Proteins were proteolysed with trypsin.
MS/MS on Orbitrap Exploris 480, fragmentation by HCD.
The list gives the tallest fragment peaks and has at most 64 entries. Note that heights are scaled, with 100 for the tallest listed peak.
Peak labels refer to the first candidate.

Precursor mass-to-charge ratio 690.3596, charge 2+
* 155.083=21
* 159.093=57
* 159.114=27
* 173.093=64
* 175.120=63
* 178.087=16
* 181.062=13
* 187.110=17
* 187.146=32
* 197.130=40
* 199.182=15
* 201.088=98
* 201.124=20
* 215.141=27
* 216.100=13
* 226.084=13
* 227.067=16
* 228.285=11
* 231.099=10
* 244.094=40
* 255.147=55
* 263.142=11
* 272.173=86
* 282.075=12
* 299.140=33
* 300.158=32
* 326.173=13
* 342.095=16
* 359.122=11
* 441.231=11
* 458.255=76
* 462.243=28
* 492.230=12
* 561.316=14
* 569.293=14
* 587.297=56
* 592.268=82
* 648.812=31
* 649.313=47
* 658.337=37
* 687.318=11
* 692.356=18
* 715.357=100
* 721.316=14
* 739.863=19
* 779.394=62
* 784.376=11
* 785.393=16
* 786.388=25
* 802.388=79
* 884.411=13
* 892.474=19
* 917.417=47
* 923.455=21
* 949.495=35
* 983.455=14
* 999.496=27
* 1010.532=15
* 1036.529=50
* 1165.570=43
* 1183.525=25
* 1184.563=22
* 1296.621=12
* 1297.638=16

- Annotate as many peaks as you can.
  - 159.093: immonium W
- 175.120: y1
- 187.146: a2
- 197.130: b2-H2O
- 215.141: b2
- 326.173: b3-H2O
- 462.243: y3
- 561.316: y4
- 692.356: y5
- 779.394: y6
- 892.474: y7
- 949.495: y8
- 1036.529: y9
- 1165.570: y10

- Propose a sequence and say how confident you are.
  LTESGLSMVTWR
Match probability: 99%
Could also be: -
Likely also present: AEVYSHVHMELISVDQDSGAEWPR, charge 4, m/z 689.58; its peaks: b2 201.088, y2 272.173, b3 300.158, y3 458.255, y4 587.297, y5 658.337, y6 715.357, y7 802.388, y8 917.417, b10 1183.525